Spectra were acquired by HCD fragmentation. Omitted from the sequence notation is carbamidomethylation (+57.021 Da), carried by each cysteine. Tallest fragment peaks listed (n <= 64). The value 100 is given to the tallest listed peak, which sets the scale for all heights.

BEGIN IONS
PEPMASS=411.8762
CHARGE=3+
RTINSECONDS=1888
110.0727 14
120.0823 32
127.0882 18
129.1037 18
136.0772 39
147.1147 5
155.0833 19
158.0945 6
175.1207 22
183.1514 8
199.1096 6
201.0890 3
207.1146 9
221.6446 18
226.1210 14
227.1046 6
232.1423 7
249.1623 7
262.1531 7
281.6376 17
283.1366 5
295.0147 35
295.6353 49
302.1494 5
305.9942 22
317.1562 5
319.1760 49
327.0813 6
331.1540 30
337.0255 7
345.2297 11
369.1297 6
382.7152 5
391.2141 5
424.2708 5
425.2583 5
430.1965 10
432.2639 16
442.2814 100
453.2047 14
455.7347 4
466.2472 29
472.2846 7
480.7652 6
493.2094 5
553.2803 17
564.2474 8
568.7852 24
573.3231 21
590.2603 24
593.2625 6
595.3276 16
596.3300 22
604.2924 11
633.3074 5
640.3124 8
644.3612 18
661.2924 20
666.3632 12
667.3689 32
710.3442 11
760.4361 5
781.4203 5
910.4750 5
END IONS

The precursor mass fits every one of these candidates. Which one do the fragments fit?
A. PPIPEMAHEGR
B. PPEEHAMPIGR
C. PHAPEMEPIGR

The answer is PPEEHAMPIGR, option B. For the b and y ions, the match counts are 3 for A, 15 for B and 6 for C.

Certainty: confident
Peak annotations:
| m/z | ion |
|---|---|
| 175.12 | y1 |
| 232.14 | y2 |
| 345.23 | y3 |
| 442.28 | y4 |
| 221.64 | y4++ |
| 573.32 | y5 |
| 644.36 | y6 |
| 781.42 | y7 |
| 391.21 | y7++ |
| 455.73 | y8++ |
| 568.79 | y10++ |
| 453.20 | b4 |
| 590.26 | b5 |
| 295.64 | b5++ |
| 331.15 | b6++ |
| 158.09 | y1-NH3 |
| 424.27 | y4-H2O |
| 425.26 | y4-NH3 |
| 199.11 | internal PE-CO |
| 227.10 | internal PE |
| 493.21 | internal PEEH |
| 564.25 | internal PEEHA |
| 110.07 | imm H |